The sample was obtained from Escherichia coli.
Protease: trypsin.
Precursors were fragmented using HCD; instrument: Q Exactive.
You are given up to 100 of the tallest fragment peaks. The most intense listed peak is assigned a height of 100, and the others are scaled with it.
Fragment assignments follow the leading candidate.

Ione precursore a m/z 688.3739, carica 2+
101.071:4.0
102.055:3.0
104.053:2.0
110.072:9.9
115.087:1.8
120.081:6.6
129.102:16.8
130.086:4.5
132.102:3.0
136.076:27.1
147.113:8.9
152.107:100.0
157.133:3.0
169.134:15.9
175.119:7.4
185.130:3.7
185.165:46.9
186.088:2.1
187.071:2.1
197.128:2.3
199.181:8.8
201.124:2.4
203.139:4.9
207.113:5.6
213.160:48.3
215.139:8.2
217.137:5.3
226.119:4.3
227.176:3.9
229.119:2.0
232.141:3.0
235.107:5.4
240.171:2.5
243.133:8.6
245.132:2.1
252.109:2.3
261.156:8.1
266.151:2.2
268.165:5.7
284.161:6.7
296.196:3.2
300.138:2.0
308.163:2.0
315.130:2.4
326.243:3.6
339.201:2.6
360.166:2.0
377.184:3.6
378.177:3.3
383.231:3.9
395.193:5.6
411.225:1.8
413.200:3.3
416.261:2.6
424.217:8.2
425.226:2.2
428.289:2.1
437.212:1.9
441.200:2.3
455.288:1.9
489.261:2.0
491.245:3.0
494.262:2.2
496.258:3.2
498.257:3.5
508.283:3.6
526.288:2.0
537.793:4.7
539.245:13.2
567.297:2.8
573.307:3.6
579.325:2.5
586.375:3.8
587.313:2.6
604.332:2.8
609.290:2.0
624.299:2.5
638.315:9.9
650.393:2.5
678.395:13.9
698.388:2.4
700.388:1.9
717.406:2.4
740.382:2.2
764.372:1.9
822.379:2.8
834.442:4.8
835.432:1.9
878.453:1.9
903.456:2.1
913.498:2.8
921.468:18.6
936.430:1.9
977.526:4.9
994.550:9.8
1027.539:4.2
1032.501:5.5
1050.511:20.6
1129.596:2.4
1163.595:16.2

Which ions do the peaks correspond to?
147.113 y1 +K, 261.156 y2 +N, 424.217 y3 +Y, 539.245 y4 +D, 638.315 y5 +V, 834.442 y6 +K[Crotonyl], 921.468 y7 +S, 1050.511 y8 +E, 1163.595 y9 +I, 213.160 b2 +VL, 326.243 b3 +I, 455.288 b4 +E, 129.102 y1-H2O, 130.086 y1-NH3, 903.456 y7-H2O, 1032.501 y8-H2O, 185.165 a2, 383.231 SK[Crotonyl]V internal, 411.225 K[Crotonyl]VD internal, 498.257 SK[Crotonyl]VD internal, 526.288 IESK[Crotonyl] internal, 102.055 immonium E, 136.076 immonium Y

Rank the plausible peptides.
VLIESK[Crotonyl]VDYNK - 99%

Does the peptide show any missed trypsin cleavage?
No, none.

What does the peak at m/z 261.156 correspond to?
That peak, m/z 261.156, is y2: the last 2 residues (NK), charge 1+.

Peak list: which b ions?
b2, b3 and b4.

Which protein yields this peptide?
Uracil permease (uraA, P0AGM8), residues 352 to 362.